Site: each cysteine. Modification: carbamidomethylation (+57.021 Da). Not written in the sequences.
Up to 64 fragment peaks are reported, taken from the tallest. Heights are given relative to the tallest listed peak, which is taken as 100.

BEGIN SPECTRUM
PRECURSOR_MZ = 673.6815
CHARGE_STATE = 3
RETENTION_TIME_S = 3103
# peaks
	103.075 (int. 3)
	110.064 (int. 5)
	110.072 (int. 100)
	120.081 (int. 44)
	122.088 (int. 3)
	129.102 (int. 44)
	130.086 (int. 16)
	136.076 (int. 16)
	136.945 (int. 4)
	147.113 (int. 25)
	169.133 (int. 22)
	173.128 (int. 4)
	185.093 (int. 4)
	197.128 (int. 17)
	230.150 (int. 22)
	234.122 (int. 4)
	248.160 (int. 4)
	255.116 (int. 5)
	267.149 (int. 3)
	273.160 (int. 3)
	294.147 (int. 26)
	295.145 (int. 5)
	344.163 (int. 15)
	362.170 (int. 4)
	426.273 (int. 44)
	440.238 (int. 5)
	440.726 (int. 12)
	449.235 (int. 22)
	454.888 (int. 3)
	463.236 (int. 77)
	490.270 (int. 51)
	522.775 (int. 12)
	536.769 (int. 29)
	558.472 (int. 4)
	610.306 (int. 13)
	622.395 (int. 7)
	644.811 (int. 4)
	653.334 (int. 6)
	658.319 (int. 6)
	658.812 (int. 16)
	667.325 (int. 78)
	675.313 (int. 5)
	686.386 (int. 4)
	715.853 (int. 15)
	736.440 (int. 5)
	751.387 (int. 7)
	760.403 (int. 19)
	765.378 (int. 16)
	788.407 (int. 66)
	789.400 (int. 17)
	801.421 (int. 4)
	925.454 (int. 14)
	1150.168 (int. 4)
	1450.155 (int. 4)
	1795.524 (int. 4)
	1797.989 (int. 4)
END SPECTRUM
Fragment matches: 110.072: imm(H), 120.081: imm(F), 129.102: y1-H2O, 130.086: y1-NH3, 147.113: y1, 169.133: internal-PV-CO, 197.128: internal-PV, 230.150: y2-CH4SO, 267.149: internal-FF-CO, 294.147: y2, 295.145: internal-FF, 344.163: internal-PVM[Oxidation], 426.273: y4-CH4SO, 463.236: b8++, 490.270: y4, 536.769: b9++, 610.306: b10++, 622.395: y6-CH4SO, 658.319: b11-H2O++, 658.812: b11-NH3++, 667.325: b11++, 675.313: b6, 686.386: y6, 715.853: b12++, 765.378: b13++, 788.407: b7, 925.454: b8
Leading candidate: QDRFAGLHFFNPVPVM[Oxidation]K
Reliability: 0.99
Modified residues: oxidation on M16; Formula: C94H139N25O23S; Calculated monoisotopic mass: 2018.0196 Da; Explained intensity: 80%; Bond coverage: 10 of 16; Protein match: Hydroxyacyl-coenzyme A dehydrogenase, mitochondrial (HADH, Q16836); Neutral mass: 2018.023 Da

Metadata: Sample source (organism): Homo sapiens. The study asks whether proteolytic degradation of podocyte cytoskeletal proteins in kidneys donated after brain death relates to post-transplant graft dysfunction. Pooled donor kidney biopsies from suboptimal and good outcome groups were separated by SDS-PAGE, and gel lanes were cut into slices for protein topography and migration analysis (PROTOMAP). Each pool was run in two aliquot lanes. Cleaved with trypsin. Run on Q Exactive HF.